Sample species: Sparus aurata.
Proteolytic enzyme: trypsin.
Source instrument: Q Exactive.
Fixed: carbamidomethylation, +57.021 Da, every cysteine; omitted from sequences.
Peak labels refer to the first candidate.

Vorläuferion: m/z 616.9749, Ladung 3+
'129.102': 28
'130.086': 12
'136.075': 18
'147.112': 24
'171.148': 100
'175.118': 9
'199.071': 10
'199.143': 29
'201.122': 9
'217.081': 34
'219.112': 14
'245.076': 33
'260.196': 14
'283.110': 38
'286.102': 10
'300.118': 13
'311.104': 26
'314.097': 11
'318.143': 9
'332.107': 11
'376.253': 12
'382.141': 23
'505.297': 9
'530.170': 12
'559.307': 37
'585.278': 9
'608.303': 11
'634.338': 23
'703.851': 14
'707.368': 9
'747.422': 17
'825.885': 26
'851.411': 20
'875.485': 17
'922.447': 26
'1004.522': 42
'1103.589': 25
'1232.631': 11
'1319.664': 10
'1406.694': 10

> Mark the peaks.
* 147.11 = y1 +K
* 376.25 = y3 +TK
* 505.30 = y4 +E
* 634.34 = y5 +E
* 747.42 = y6 +I
* 875.49 = y7 +Q
* 1004.52 = y8 +E
* 1103.59 = y9 +V
* 1232.63 = y10 +E
* 1319.66 = y11 +S
* 1406.69 = y12 +S
* 703.85 = y12^2+
* 825.89 = y14^2+ +DE
* 199.14 = b2 +VV
* 129.10 = y1-H2O
* 130.09 = y1-NH3
* 608.30 = y10-NH3^2+
* 171.15 = a2
* 199.07 = internal ES-H2O
* 217.08 = internal ES
* 245.08 = internal DE
* 314.10 = internal DES-H2O
* 332.11 = internal DES

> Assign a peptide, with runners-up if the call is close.
VVDESSEVEQIEETKK
Probability: 99%

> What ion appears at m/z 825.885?
m/z: 825.885 | Ion: y14^2+ | Description: the last 14 residues (DESSEVEQIEETKK), charge 2+